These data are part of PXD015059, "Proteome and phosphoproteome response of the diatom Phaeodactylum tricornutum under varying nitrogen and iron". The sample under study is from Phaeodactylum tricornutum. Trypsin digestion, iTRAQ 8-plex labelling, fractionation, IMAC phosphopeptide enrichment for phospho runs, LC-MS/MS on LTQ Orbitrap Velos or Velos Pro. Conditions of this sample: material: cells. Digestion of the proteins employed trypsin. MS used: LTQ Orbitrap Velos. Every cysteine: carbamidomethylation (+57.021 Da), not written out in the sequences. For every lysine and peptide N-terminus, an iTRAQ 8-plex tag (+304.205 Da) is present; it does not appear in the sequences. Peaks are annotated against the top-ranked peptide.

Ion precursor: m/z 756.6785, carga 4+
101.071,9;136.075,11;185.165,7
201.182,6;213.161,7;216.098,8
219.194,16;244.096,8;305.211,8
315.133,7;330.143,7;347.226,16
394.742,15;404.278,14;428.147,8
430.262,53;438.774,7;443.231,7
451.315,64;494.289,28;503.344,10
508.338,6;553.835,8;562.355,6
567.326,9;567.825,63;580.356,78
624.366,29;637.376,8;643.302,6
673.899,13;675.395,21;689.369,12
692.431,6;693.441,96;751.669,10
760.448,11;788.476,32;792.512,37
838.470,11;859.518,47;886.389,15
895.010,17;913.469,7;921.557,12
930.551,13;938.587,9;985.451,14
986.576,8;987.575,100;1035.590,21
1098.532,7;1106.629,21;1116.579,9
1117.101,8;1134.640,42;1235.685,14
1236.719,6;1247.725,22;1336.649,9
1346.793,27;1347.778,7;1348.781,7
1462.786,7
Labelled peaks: 101.071 Q immonium; 185.165 internal-LV-CO; 213.161 internal-LV; 216.098 internal-SQ; 305.211 intact tag; 347.226 y3++; 404.278 b1; 451.315 y1; 503.344 b2; 562.355 y2-H2O; 580.356 y2; 675.395 b4; 693.441 y3; 788.476 b5; 792.512 y4; 859.518 b6; 921.557 y5; 987.575 b7; 1035.590 y6; 1106.629 y7; 1134.640 b8; 1235.685 y8; 1247.725 b9; 1346.793 b10; 1348.781 y9; 1462.786 y10
Proposed sequence: VVGDLAQFLVSQNLEANEVLEK - 0.99
Modifications: only the fixed ones
Chemical formula: C121[13C]14H223N33[15N]2O42
Theoretical neutral mass: 3022.6800 Da
Precursor mass error: +1.6 ppm
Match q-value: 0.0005
Order not fixed by the main ion series: G3-D4, S11-Q12